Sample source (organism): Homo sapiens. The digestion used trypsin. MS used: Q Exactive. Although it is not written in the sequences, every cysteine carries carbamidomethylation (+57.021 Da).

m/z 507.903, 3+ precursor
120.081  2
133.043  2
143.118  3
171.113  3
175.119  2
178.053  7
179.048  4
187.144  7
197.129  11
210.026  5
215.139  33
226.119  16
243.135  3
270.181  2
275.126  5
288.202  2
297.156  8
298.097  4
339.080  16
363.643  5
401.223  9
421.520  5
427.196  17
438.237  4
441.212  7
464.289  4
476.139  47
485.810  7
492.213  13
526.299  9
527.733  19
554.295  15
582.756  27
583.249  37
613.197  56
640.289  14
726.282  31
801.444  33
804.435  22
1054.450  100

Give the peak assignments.
179.048 y1, 339.080 y2, 476.139 y3, 613.197 y4, 726.282 y5, 363.643 y5^2, 492.213 y8^2, 1054.450 y9, 527.733 y9^2, 640.289 y11^2, 427.196 y11^3, 243.135 b2, 582.756 y10-H2O^2, 583.249 y10-NH3^2, 215.139 a2, 143.118 internal GL-CO, 171.113 internal GL, 226.119 internal PQ, 275.126 internal HH, 297.156 internal PQA, 298.097 internal HC, 441.212 internal PQASG, 554.295 internal PQASGL, 133.043 C(cam) immonium

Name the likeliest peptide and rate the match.
* ELPQASGLLHHCC (confident, 99%)